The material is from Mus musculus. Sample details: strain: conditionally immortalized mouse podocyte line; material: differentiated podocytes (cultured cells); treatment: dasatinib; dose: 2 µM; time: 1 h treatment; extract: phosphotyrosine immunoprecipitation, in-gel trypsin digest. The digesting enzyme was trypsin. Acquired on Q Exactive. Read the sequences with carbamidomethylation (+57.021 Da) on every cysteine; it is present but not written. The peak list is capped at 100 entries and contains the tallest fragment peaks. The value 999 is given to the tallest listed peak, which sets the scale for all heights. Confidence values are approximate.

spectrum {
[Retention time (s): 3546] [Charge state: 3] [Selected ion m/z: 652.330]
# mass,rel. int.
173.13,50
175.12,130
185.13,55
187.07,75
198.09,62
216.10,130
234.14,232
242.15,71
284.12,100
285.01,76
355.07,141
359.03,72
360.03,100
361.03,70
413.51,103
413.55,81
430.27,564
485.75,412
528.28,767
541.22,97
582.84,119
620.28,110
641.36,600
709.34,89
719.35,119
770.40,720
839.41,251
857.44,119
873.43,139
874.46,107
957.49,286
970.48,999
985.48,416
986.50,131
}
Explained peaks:
187.07  int. GE
198.09  int. SQ-H2O
216.10  int. SQ
234.14  y2
284.12  int. PGE
430.27  y4
485.75  y9++
528.28  b4
541.22  int. PGEEQ
641.36  b5
770.40  b6
857.44  b7
873.43  y8
970.48  y9
Top candidate: RELEIESQPGEEQPVSK
Confidence: 99%
Modified residues: none
Formula: C82H135N23O32
Monoisotopic mass: 1953.9643 Da
Matched intensity: 66%
From protein: U3 small nucleolar RNA-associated protein 6 homolog (Utp6, Q8VCY6)
Protein positions: 280-296
Measured neutral mass: 1953.968 Da
Residues the ladder does not order: R1-E4, G10-Q13, P14-V15, S16-K17